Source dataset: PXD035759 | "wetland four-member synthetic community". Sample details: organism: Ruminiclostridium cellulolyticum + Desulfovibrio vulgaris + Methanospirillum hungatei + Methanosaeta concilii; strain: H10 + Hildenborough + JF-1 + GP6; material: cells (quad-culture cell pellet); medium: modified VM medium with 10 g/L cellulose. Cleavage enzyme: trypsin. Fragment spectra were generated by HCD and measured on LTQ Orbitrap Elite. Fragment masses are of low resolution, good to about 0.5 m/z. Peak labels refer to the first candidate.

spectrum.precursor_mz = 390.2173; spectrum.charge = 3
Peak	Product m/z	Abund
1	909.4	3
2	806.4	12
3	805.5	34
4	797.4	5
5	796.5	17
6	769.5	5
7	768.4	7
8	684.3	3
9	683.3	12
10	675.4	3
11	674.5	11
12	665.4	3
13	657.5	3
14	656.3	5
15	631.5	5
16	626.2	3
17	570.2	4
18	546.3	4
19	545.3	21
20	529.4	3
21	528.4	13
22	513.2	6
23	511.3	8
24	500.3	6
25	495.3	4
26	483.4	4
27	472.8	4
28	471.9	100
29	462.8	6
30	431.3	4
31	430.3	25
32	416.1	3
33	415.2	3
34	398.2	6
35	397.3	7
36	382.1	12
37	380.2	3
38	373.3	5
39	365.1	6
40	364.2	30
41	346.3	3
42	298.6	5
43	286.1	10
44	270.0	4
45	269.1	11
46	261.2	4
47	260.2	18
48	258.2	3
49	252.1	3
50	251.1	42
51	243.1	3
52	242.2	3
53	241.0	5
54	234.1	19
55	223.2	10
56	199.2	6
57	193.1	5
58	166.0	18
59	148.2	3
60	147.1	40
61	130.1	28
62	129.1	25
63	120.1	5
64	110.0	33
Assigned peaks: 147.1 = y1, 260.2 = y2, 373.3 = y3, 430.3 = y4, 545.3 = y5, 674.5 = y6, 805.5 = y7, 471.9 = y8++, 364.2 = b3, 495.3 = b4, 796.5 = b7, 909.4 = b8, 129.1 = y1-H2O, 130.1 = y1-NH3, 243.1 = y2-NH3, 346.3 = b3-H2O, 199.2 = a2, 528.4 = y9++ or y5-NH3, 110.0 = imm(H), 365.1 = b3 13C, 431.3 = y4 13C, 546.3 = y5 13C, 675.4 = y6 13C, 797.4 = b7 13C, 806.4 = y7 13C
First choice: IIHMEDGLIK [99%]
Modified residues: none | Chemical formula: C52H89N13O15S | Theoretical neutral mass: 1167.6322 Da | Explained intensity: 63% | Bond coverage: 8 of 9 | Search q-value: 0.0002 | Protein's organism: Ruminiclostridium cellulolyticum